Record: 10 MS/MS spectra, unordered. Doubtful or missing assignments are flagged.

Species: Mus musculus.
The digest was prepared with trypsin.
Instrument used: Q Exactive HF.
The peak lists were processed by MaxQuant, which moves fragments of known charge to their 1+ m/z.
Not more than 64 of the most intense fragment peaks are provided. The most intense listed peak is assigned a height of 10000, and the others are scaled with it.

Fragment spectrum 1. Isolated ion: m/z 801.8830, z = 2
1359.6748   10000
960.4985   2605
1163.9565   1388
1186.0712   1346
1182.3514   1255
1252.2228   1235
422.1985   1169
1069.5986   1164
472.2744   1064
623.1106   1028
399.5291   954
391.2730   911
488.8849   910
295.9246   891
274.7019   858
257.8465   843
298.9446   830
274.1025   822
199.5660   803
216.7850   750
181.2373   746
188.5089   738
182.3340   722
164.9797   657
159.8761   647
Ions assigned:
472.27	y(4)
960.50	y(9)
1359.67	y(13)
Candidate peptides:
  ENPSSQSTVNSPVEK (60%)

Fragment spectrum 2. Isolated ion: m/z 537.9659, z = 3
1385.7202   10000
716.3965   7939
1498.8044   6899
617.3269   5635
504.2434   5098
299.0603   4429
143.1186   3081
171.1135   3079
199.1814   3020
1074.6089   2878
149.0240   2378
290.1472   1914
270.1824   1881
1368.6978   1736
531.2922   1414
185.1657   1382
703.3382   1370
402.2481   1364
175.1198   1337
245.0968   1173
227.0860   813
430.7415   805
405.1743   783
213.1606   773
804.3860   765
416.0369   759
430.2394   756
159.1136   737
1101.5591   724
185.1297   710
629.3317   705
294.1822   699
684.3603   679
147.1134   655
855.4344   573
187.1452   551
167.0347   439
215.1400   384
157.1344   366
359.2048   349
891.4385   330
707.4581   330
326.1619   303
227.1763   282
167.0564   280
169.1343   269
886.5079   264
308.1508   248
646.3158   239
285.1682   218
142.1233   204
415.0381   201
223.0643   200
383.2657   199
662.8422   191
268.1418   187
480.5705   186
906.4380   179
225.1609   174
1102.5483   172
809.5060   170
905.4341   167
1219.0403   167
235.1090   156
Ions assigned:
175.12	y(1) +R
402.25	y(4) +GGL
531.29	y(5) +E
646.32	y(6) +D
703.34	y(7) +G
804.39	y(8) +T
905.43	y(9) +T
1101.56	y(11) +PV
629.33	y(12)(2+) +R
1385.72	y(13) +Q
1498.80	y(14) +I
227.18	b(2) +II
707.46	b(6)
662.84	b(13)(2+)
1368.70	y(13)-17
684.36	y(13)-18(2+)
199.18	a(2)
906.44	y(9) M+1
Candidate peptides:
  IIQRPVTTGDEGGLR (99%)
Error: +1.1 ppm | Cleavages seen: 12 of 14

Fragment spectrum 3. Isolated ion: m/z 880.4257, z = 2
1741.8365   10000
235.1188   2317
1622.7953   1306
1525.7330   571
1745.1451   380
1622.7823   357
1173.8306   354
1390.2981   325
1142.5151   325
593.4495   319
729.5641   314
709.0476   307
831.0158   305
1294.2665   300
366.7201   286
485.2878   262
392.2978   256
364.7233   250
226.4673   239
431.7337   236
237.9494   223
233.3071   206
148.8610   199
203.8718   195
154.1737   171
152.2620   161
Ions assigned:
1525.73	y(17)
1622.78	y(18) +P
235.12	b(2) +HP
1142.52	b(13)
Candidate peptides:
  HPASLSSSGSSGSPSSSIK (60%)

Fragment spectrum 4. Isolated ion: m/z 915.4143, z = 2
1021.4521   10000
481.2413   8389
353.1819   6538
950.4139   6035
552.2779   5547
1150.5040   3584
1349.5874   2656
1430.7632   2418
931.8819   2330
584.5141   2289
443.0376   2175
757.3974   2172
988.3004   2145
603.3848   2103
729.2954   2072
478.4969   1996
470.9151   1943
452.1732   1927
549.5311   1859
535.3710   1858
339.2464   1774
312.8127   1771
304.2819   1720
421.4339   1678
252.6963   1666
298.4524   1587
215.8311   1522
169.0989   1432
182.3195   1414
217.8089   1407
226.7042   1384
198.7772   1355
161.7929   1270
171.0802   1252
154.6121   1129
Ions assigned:
950.41	y(8)
1021.45	y(9) +A
1150.50	y(10) +E
1349.59	y(12) +AQ
353.18	b(3) +[-17.0265]-QLQ
481.24	b(4) +Q
552.28	b(5) +A
Candidate peptides:
  [-17.0265]-QLQQAQEAGMEEEVEK (90%)
Error: -0.5 ppm | Cleavages seen: 6 of 15

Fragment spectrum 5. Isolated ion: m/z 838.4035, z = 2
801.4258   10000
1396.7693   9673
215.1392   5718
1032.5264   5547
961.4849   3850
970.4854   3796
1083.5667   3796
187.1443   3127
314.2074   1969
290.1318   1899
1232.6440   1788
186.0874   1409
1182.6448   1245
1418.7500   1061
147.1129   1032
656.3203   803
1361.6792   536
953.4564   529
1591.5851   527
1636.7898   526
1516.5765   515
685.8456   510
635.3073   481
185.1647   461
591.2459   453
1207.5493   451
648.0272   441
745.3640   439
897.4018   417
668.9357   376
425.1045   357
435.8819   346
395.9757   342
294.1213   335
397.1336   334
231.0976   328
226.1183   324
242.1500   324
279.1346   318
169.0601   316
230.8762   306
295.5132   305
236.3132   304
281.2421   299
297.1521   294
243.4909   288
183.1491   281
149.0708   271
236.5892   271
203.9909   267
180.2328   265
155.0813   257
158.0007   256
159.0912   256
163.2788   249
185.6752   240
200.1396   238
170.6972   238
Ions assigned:
147.11	y(1) +K
961.48	y(8)
1032.53	y(9) +A
1232.64	y(11) +SL
1361.68	y(12) +E
186.09	b(2) +AN
169.06	b(2)-17
Candidate peptides:
  ANEESLASLQEEIDK (90%)
Error: -1.4 ppm | Cleavages seen: 6 of 14

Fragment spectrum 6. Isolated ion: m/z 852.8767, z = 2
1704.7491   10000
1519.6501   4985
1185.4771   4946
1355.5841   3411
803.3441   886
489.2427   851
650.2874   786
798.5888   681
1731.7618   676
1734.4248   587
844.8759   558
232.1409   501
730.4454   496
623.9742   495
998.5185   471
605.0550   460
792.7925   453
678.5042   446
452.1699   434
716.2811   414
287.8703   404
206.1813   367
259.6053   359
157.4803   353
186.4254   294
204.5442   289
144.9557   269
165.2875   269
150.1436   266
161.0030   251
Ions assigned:
232.14	y(2) +GR
489.24	y(4) +QE
1185.48	y(10)
1355.58	y(12) +GI
803.34	y(14)(2+) +SY
1704.75	precursor
Candidate peptides:
  VSYGIGEEEHDQEGR (90%)
Error: +0.1 ppm | Cleavages seen: 5 of 14

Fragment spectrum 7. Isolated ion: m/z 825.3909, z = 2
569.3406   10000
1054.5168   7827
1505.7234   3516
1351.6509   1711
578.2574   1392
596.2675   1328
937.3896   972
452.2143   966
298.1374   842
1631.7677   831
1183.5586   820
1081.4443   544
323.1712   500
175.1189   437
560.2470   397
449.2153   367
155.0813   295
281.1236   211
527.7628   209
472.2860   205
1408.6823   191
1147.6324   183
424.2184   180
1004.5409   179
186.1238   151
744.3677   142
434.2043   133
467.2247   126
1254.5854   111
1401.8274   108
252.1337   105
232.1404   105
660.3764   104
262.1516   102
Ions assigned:
175.12	y(1) +R
262.15	y(2) +S
472.29	y(4) +PL
569.34	y(5) +P
1054.52	y(10)
527.76	y(10)(2+)
1183.56	y(11) +E
1254.59	y(12) +A
1351.65	y(13) +P
1408.68	y(14) +G
1505.72	y(15) +P
467.22	b(6)
596.27	b(7) +E
1081.44	b(12)
281.12	b(4)-18
449.22	b(6)-18
578.26	b(7)-18
155.08	internal-GP
252.13	internal-PGP
298.14	internal-PAE
323.17	internal-PGPA
452.21	internal-PGPAE
Candidate peptides:
  SGPGPAEPGSEDPPLSR (99%)
Error: -1.2 ppm | Cleavages seen: 10 of 16

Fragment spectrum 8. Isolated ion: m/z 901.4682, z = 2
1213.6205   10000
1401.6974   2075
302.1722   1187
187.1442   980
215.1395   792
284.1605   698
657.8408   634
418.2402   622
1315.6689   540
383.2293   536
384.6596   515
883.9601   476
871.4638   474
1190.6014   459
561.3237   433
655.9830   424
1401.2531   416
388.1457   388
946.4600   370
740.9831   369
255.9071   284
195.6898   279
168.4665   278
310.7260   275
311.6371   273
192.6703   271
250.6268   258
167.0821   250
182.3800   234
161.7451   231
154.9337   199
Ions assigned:
946.46	y(8)
1213.62	y(11) +PAV
657.84	y(12)(2+) +T
1401.70	y(13) +S
215.14	b(2) +TL
302.17	b(3) +S
284.16	b(3)-18
383.23	b(4)-18
187.14	a(2)
Candidate peptides:
  TLSVSTPAVDNNEAQKK (90%)
Error: +0.1 ppm | Cleavages seen: 6 of 16

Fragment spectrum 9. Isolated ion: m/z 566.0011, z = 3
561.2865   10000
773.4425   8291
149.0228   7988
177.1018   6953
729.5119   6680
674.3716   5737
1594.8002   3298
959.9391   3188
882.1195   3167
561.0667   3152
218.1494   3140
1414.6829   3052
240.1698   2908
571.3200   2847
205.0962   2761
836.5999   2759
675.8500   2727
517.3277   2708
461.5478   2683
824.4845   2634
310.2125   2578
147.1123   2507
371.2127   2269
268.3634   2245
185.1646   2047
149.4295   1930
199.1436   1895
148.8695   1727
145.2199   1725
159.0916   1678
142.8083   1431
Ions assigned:
147.11	y(1) +K
218.15	y(2) +A
561.29	y(5) +VED
674.37	y(6) +I
773.44	y(7) +V
824.48	b(8)
Candidate peptides:
  QLLLTPSAVVIVEDAK (90%)
Error: -0.2 ppm | Cleavages seen: 6 of 15

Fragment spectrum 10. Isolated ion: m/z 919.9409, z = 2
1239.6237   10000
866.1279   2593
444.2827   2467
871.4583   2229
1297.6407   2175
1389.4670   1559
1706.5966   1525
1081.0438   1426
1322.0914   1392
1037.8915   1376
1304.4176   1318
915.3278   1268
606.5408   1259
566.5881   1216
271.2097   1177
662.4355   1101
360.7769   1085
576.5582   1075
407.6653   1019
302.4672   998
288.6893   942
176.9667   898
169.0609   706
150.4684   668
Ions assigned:
444.28	y(4)
871.46	y(8)
1239.62	y(12)
Candidate peptides:
  ELQGDGPPSSPTNDPTVK (60%)